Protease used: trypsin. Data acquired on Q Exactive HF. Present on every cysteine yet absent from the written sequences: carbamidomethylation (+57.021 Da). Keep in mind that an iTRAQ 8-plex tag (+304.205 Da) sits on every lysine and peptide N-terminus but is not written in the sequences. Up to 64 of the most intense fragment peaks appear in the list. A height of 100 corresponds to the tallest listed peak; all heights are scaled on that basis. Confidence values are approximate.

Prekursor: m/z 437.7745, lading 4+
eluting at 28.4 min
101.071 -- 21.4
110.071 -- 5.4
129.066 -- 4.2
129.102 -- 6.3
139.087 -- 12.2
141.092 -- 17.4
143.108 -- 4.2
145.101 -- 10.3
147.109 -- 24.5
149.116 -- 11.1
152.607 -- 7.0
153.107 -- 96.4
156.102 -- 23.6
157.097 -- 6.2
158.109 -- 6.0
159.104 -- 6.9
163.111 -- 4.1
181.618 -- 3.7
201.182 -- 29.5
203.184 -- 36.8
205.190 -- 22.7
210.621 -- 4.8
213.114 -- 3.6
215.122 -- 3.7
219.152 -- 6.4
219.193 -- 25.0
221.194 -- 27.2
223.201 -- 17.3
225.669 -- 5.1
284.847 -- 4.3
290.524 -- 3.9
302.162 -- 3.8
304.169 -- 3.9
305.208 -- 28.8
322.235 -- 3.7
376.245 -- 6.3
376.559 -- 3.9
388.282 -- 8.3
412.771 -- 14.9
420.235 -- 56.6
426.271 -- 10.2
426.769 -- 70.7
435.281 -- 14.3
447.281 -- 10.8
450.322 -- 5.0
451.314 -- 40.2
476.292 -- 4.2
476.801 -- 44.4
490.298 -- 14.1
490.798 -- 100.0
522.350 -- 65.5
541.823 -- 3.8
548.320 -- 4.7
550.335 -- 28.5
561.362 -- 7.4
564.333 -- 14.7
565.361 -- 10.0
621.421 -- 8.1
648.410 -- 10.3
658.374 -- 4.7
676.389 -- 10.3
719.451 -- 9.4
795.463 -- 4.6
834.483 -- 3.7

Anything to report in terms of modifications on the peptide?
Nope.

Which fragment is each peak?
b3(2+) = 490.80, b2(2+) = 426.77, y2 = 522.35, b1 = 420.24, y1 = 451.31, cleaved tag = 305.21, immonium Q = 101.07, b4(2+) = 564.33, y3 = 621.42

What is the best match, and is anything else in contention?
DKQFVAK
Assignment confidence: very high
Other candidates: none close

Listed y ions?
y1, y2 and y3.

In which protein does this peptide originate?
Staphylococcal nuclease domain-containing protein (SND1, A0A452FU71), residues 340 to 346; it is shared, with other genes numbering 6.

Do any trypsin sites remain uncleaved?
1, namely after K2.

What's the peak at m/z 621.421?
Identity of m/z 621.421: y3 - the last 3 residues (VAK), charge 1+.